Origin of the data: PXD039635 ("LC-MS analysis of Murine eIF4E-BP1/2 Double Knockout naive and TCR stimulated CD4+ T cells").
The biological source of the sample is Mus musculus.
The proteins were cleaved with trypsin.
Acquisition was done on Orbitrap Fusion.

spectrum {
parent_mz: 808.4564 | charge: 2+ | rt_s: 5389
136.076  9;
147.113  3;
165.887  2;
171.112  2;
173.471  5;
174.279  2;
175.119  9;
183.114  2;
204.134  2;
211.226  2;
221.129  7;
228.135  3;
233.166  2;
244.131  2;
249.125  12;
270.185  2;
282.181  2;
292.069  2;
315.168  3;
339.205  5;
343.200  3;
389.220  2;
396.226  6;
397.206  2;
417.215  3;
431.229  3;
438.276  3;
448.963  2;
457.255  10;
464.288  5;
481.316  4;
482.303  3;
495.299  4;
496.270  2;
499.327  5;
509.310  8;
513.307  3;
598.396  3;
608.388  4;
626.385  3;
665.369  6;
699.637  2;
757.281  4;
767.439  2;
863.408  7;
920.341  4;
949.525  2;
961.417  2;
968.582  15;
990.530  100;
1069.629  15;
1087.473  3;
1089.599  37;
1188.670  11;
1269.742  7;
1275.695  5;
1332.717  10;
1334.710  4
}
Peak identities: y1 (175.119) | y3 (389.220) | y5 (665.369) | y8 (990.530) | y9 (1089.599) | y10 (1188.670) | y11 (1275.695) | y12 (1332.717) | b2 (171.112) | b7 (626.385) | b6-H2O (509.310) | b7-H2O (608.388) | a7 (598.396) | internal GLG (228.135) | internal GSV (244.131) | internal GLGS (315.168) | internal GSVV (343.200) | Imm-Y (136.076)
Hits:
  LGLGSVVPVEYLVDR, almost certain
PTMs: none
Intensity explained: 56%
Bond coverage: 9 of 14
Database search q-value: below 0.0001
Source protein: Lysine-specific demethylase 3B (Kdm3b, Q6ZPY7)
Measured neutral mass: 1614.898 Da
Order not shown by the fragments: L1-G2, P8-E10, Y11-L12, V13-D14